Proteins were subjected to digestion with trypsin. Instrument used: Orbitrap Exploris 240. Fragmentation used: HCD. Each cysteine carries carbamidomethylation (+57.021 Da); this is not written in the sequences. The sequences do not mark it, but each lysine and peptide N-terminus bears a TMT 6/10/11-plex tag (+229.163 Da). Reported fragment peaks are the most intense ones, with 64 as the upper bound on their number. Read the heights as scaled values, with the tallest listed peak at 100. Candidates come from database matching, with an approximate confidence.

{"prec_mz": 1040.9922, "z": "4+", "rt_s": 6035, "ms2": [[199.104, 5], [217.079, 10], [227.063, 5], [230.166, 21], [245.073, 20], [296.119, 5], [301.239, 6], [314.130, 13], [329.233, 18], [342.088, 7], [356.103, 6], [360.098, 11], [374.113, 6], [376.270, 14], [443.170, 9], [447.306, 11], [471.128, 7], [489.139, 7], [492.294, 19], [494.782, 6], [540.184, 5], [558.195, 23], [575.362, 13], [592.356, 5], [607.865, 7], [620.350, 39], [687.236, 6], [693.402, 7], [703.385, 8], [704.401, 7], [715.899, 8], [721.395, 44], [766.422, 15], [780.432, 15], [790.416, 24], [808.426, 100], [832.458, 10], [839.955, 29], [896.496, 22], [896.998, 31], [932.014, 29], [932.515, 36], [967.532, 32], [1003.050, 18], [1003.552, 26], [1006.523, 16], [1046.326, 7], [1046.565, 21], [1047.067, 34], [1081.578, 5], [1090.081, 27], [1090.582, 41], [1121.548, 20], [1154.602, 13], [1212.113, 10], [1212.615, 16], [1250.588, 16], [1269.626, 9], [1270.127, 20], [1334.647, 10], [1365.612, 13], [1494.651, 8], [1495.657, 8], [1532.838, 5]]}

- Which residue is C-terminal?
  Lysine, written K.

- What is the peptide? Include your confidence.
  VYQTSPTDEDEEDDESSAAALFTSELLRQEQAK
Reliability: 99%
Other contenders: none

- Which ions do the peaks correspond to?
  199.104  int. PT
217.079  int. TD
227.063  int. DE-H2O
230.166  intact tag
245.073  int. DE
296.119  int. PTD-H2O
301.239  a_1
314.130  int. PTD
329.233  b_1
342.088  int. DED-H2O
356.103  int. EDE-H2O
360.098  int. DED
374.113  int. EDE
376.270  y_1
443.170  int. PTDE
447.306  y_2
489.139  int. DEDE
492.294  b_2
494.782  y_6++
558.195  int. PTDED
575.362  y_3
592.356  a_3
607.865  y_8++
620.350  b_3
687.236  int. PTDEDE
693.402  a_4
703.385  b_4-H2O
704.401  y_4
715.899  y_10++
721.395  b_4
766.422  y_11++
780.432  a_5
790.416  b_5-H2O
808.426  b_5
832.458  y_5
839.955  y_12++
896.496  y_13++
896.998  y_13++ M+1
932.014  y_14++
932.515  y_14++ M+1
967.532  y_15++
1003.050  y_16++
1003.552  y_16++ M+1
1006.523  b_7
1046.565  y_17++
1047.067  y_17++ M+1
1090.081  y_18++
1090.582  y_18++ M+1
1121.548  b_8
1154.602  y_19++
1212.113  y_20++
1212.615  y_20++ M+1
1250.588  b_9
1269.626  y_21++
1270.127  y_21++ M+1
1365.612  b_10
1494.651  b_11
1495.657  b_11 M+1